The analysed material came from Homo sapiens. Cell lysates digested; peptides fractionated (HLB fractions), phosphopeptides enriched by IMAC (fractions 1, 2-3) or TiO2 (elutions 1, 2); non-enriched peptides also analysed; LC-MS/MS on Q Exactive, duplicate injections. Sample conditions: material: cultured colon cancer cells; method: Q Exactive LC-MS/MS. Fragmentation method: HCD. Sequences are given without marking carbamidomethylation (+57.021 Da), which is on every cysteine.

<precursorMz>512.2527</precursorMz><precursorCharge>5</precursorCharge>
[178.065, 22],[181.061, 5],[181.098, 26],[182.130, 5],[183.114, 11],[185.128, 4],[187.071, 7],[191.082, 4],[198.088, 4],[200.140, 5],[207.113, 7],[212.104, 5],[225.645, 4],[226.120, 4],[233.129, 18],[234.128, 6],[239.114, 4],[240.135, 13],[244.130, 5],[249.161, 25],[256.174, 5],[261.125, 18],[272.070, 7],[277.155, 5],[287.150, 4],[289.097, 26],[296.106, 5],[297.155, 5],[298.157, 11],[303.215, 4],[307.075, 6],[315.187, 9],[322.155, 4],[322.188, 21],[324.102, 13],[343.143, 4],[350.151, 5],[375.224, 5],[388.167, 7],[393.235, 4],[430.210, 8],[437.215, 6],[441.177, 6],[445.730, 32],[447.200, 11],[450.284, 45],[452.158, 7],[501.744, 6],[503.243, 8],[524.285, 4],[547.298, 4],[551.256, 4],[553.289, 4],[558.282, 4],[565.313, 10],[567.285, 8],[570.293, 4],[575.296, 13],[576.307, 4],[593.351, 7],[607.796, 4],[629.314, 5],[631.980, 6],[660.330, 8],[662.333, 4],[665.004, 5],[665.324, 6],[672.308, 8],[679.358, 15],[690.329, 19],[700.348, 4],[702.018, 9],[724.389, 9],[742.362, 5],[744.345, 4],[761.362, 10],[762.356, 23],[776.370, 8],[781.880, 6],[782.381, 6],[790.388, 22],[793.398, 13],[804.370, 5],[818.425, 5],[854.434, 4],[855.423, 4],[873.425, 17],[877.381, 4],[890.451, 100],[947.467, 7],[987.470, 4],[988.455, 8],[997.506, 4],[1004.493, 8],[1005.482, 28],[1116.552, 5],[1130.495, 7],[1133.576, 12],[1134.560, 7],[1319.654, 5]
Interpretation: IYCQVGEKPYWKDPNNDFRK
Probability: 0.99
Formula: C116H169N31O33S
Calculated monoisotopic mass: 2556.2220 Da
Precursor error: +2.0 ppm
Intensity explained: 62%
Protein match: Thioredoxin domain-containing protein 17 (TXNDC17, Q9BRA2)
Location: 67-86
Order taken from the database: I1-Y2, C3-Q4, G6-E7, P9-Y10, R19-K20
Labelled peaks: 303.215 [y2], 450.284 [y3], 225.645 [y3²⁺], 565.313 [y4], 679.358 [y5], 793.398 [y6], 890.451 [y7], 445.730 [y7²⁺], 1005.482 [y8], 503.243 [y8²⁺], 1133.576 [y9], 567.285 [y9²⁺], 1319.654 [y10], 660.330 [y10²⁺], 790.388 [y12²⁺], 854.434 [y13²⁺], 947.467 [y15²⁺], 631.980 [y15³⁺], 665.004 [y16³⁺], 277.155 [b2], 547.298 [y4-H2O], 662.333 [y5-NH3], 776.370 [y6-NH3], 873.425 [y7-NH3], 437.215 [y7-NH3²⁺], 987.470 [y8-H2O], 988.455 [y8-NH3], 1116.552 [y9-NH3], 558.282 [y9-H2O²⁺], 781.880 [y12-NH3²⁺], 249.161 [a2], 187.071 [int(GE)], 212.104 [int(PN)], 233.129 [int(PY-CO)], 244.130 [int(KD)], 261.125 [int(PY)], 289.097 [int(CQ)], 296.106 [int(YC-CO)], 322.155 [int(YW-CO)], 324.102 [int(YC)], 350.151 [int(YW)], 388.167 [int(CQV)], 430.210 [int(WKD)], 441.177 [int(DPNN)], 452.158 [int(YCQ)], 575.296 [int(KPYW)], 690.329 [int(PYWKD)], 744.345 [int(PNNDFR)], 782.381 [y12-NH3²⁺ M+1]